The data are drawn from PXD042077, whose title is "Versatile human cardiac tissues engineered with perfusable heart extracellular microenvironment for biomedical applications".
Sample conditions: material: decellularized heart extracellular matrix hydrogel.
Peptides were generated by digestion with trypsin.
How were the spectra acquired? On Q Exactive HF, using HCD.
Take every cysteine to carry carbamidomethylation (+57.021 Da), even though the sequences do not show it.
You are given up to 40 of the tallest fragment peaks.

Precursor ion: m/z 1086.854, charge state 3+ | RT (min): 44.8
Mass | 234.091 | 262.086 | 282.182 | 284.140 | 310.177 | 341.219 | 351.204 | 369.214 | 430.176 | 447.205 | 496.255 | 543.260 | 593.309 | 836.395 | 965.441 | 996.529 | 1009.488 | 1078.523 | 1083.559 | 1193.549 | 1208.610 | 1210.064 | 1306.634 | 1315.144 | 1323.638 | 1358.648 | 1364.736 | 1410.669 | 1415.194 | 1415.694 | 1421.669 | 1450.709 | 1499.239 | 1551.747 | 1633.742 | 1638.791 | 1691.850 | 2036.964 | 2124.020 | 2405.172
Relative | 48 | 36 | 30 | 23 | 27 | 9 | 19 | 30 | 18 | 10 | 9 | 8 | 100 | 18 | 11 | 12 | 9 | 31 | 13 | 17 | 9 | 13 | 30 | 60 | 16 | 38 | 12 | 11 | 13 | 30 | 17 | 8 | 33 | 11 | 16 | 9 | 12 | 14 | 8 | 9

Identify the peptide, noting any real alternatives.
CTPALSPIWTDRINPDDIDLENEPWYK 99%

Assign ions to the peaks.
593.309 -> y4; 1315.144 -> y21++; 234.091 -> a2; 1358.648 -> y22++; 262.086 -> b2; 1499.239 -> y25++; 1078.523 -> y8; 369.214 -> internal-PALS; 282.182 -> internal-PAL; 1306.634 -> y10; 1415.694 -> y23++ 13C; 310.177 -> y2; 284.140 -> internal-PW; 430.176 -> b4; 836.395 -> y6; 1193.549 -> y9; 1421.669 -> y11; 1633.742 -> y13; 1210.064 -> y19++; 1415.194 -> y23++; 965.441 -> y7; 447.205 -> internal-PWY; 496.255 -> y3; 543.260 -> b5; 1450.709 -> y24++